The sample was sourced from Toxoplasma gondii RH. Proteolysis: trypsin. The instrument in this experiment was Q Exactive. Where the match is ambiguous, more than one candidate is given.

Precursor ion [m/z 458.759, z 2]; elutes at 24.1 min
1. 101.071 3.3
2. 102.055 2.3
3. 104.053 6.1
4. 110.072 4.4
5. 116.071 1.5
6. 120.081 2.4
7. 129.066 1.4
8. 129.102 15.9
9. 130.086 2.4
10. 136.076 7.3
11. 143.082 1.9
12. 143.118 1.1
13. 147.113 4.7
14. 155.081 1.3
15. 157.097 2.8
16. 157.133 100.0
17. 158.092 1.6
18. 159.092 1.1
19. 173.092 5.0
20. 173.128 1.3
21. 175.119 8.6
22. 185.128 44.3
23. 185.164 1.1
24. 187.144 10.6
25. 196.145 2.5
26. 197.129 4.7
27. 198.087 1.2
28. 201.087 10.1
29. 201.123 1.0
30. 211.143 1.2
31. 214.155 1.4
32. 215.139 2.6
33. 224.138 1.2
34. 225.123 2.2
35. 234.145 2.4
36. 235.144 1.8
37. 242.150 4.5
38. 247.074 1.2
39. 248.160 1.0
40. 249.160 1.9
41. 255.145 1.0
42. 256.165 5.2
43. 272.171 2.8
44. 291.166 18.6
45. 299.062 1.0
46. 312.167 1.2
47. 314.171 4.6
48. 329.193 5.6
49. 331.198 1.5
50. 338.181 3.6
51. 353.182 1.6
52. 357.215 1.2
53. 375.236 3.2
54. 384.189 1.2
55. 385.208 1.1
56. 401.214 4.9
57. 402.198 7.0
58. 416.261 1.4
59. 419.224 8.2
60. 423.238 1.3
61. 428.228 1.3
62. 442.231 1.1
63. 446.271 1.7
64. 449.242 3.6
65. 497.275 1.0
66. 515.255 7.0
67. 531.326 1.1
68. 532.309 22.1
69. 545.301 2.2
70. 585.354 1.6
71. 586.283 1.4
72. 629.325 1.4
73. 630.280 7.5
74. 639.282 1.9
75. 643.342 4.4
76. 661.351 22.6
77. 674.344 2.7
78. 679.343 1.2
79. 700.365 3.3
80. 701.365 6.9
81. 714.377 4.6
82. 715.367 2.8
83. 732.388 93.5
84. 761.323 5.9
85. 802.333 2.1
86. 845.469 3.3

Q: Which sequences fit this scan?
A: ALAELQGSK
P(correct): 0.99
Other contenders: n/a

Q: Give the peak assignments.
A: 147.113 = y1, 234.145 = y2, 291.166 = y3, 419.224 = y4, 532.309 = y5, 661.351 = y6, 732.388 = y7, 845.469 = y8, 423.238 = y8²⁺, 185.128 = b2, 256.165 = b3, 385.208 = b4, 129.102 = y1-H2O, 130.086 = y1-NH3, 401.214 = y4-H2O, 402.198 = y4-NH3, 643.342 = y6-H2O, 714.377 = y7-H2O, 715.367 = y7-NH3, 157.133 = a2, 357.215 = a4, 173.092 = int(AE-CO), 201.087 = int(AE), 214.155 = int(LQ-CO), 242.150 = int(LQ), 314.171 = int(LAE), 442.231 = int(AELQ), 101.071 = imm Q, 102.055 = imm E

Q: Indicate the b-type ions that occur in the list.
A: b2, b3 and b4.

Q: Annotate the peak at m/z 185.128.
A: m/z 185.128 is assigned as b2, that is, the first 2 residues (AL), charge 1+.

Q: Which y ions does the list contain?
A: y1, y2, y3, y4, y5, y6, y7 and y8.

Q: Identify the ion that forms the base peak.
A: The ion a2 accounts for m/z 157.133: the first 2 residues (AL), charge 1+, minus CO.